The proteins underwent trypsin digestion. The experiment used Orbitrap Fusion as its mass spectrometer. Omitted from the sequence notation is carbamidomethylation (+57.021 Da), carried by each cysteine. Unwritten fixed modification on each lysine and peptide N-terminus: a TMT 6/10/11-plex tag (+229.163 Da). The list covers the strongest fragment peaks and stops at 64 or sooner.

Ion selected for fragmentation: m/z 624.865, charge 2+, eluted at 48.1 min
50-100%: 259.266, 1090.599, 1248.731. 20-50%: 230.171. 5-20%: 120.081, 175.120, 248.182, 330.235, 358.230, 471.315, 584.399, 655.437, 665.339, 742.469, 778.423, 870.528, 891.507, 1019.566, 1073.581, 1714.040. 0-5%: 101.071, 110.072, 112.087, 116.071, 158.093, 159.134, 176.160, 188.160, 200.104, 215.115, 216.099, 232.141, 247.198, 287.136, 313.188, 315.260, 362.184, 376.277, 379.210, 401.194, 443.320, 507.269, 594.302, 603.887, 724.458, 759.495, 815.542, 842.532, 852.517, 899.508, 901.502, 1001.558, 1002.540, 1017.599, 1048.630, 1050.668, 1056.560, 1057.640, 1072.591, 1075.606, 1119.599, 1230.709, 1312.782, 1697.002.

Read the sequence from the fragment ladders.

The neutral mass of the precursor (m/z 624.865, 2+) is 1247.715 Da.

y series, C-terminal end first, starting from the mass of water plus a proton (19.018):
y1 175.120: +156.102 = R
y2 232.141: +57.021 = G
y3 379.210: +147.069 = F
y4 507.269: +128.059 = Q
y5 594.302: +87.033 = S
y6 665.339: +71.037 = A
y7 778.423: +113.084 = L/I
y8 891.507: +113.084 = L/I
MH+ minus the last y ion: 357.22 = Q with the terminal +229.16

b ladder (N-terminus first), start = proton (1.007):
b1 358.230: +357.223 = Q with the terminal +229.16
b2 471.315: +113.085 = L/I
b3 584.399: +113.084 = L/I
b4 655.437: +71.038 = A
b5 742.469: +87.032 = S
b6 870.528: +128.059 = Q
b7 1017.599: +147.071 = F
From the last b ion to the whole peptide (MH+, less water): 213.11 = possibly G + R, or N + V

The peptide QIIASQFGR is the match, with a theoretical mass of 1247.719 Da. The ladders do not distinguish L from I.

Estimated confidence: firm
Fragment matches: Imm-Q = 101.071, Imm-R-NH3 = 112.087, Imm-F = 120.081, y1-NH3 = 158.093, y1 = 175.120, y2-NH3 = 215.115, whole tag = 230.171, y2 = 232.141, int ASQ = 287.136, a1 = 330.235, b1 = 358.230, y3-NH3 = 362.184, y3 = 379.210, a2 = 443.320, b2 = 471.315, y4 = 507.269, b3 = 584.399, y5 = 594.302, b4 = 655.437, y6 = 665.339, b5-H2O = 724.458, b5 = 742.469, y7 = 778.423, a6 = 842.532, b6-H2O = 852.517, b6 = 870.528, y8 = 891.507, b7 = 1017.599, parent = 1248.731